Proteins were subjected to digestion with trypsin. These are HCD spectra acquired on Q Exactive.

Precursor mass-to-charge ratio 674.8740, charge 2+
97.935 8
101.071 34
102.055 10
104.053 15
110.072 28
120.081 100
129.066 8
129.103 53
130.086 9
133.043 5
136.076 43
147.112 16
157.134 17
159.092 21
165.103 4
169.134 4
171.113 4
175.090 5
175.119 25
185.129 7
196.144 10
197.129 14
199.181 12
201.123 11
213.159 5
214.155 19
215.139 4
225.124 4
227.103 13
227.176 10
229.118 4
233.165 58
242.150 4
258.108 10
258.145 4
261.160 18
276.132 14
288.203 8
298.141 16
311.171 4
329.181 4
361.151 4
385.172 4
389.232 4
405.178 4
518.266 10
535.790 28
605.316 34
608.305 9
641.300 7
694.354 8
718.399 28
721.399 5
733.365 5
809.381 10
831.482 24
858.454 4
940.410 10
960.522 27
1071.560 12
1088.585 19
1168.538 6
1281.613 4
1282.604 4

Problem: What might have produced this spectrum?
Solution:
1) LFQELLSELEK, confident

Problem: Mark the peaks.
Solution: {"120.081": "imm. F", "233.165": "a2", "129.103": "y1-H2O", "101.071": "imm. Q", "605.316": "y5", "535.790": "y9-H2O++", "718.399": "y6", "831.482": "y7", "1088.585": "y9", "261.160": "b2", "147.112": "y1", "276.132": "internal FQ", "199.181": "internal LL-CO", "1071.560": "y9-NH3", "201.123": "internal LS", "518.266": "b4", "258.108": "internal QE", "102.055": "imm. E", "227.176": "internal LL", "130.086": "y1-NH3", "405.178": "internal FQE", "258.145": "y2-H2O"}

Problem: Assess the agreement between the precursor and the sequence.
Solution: Against the calculated m/z of 674.8716, the error is +3.6 ppm.